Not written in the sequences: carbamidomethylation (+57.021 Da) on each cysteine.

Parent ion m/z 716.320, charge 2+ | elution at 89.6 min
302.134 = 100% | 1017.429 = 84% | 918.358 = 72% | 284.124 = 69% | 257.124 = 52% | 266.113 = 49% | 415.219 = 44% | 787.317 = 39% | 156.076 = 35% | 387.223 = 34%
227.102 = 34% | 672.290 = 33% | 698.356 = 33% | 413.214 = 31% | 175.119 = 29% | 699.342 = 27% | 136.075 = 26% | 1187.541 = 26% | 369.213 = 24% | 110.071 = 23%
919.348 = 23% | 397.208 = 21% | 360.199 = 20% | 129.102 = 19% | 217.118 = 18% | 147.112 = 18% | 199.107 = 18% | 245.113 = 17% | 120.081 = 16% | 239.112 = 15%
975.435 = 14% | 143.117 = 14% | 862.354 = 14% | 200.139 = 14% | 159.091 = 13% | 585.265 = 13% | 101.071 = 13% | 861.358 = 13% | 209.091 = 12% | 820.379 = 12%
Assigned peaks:
Imm-H 110.071
y1 156.076
a2 217.118
b2-H2O 227.102
y2-H2O 239.112
b2 245.113
y2 257.124
b3-H2O 284.124
b3 302.134
a4 387.223
b4-H2O 397.208
y4 413.214
b4 415.219
y6 585.265
y7 672.290
y8 787.317
y9 918.358
y10 1017.429
y12 1187.541
Likeliest peptide: (ac)-TTGIVMDSGDGVTH
Estimated probability: 99%
Calculated mass: 1430.6348 Da
Backbone bonds with an ion: 10 of 13
Measured neutral mass: 1430.625 Da

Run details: Species sampled: Homo sapiens. Experimental condition: strain: OVISE; material: cultured cells; genotype: ARID1A mutant with tet-inducible wild-type ARID1A; treatment: doxycycline (ARID1A induction); dose: 1 µg/ml; time: 96 h; medium: RPMI 1640 with 10% fetal calf serum. The experiment used HCD for fragmentation.